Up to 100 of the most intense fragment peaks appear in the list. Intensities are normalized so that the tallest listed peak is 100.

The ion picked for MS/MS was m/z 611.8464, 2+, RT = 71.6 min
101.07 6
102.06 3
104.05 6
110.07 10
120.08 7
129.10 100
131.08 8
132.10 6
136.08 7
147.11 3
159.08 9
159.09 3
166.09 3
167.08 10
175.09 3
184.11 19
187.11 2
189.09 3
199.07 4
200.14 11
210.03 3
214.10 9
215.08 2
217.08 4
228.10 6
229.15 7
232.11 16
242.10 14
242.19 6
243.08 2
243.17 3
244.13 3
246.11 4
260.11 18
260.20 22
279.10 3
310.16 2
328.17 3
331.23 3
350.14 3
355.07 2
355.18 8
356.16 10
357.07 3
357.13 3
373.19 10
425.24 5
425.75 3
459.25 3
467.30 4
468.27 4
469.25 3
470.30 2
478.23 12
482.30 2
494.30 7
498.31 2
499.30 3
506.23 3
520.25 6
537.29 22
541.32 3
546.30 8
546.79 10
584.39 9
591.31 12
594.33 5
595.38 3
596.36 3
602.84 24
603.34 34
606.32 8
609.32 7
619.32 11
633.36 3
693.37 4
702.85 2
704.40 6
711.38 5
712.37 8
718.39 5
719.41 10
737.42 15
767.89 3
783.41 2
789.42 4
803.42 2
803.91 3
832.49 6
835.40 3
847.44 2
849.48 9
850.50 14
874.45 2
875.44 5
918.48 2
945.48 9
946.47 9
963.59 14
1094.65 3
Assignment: QMILKDYAKL
Chance of being right: 99%
Could also be: nothing close
Chemical formula: C56H95N13O15S; Mass error: -0.7 ppm; Explained intensity: 54%; Backbone bonds with an ion: 8 of 9; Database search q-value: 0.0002; Observed mass: 1221.678 Da; Residues whose order the peaks leave open: Q1-M2
Assigned peaks:
101.07	a1
104.05	imm M
132.10	y1
136.08	imm Y
200.14	internal-AK
232.11	a2
242.10	b2-H2O
242.19	y2-H2O
243.08	b2-NH3
243.17	y2-NH3
244.13	internal-KD
260.11	b2
260.20	y2
279.10	internal-DY
331.23	y3
350.14	internal-DYA
355.18	b3-H2O
356.16	b3-NH3
373.19	b3
425.75	y7++
468.27	b4-H2O
469.25	b4-NH3
470.30	internal-ILKD
478.23	internal-KDYA
482.30	y8++
494.30	y4
537.29	b9-H2O++
546.30	b9++
546.79	b9++ isotope
591.31	y5-H2O
596.36	b5-H2O
602.84	p-H2O++
603.34	p-NH3++
609.32	y5
711.38	b6-H2O
712.37	b6-NH3
719.41	y6-H2O
737.42	y6
832.49	y7-H2O
850.50	y7
874.45	b7-H2O
875.44	b7-NH3
945.48	b8-H2O
946.47	b8-NH3
963.59	y8

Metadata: Organism(s): Homo sapiens. The proteins underwent chymotrypsin digestion. Mass spectrometer: Q Exactive Plus. Fragmentation method: HCD.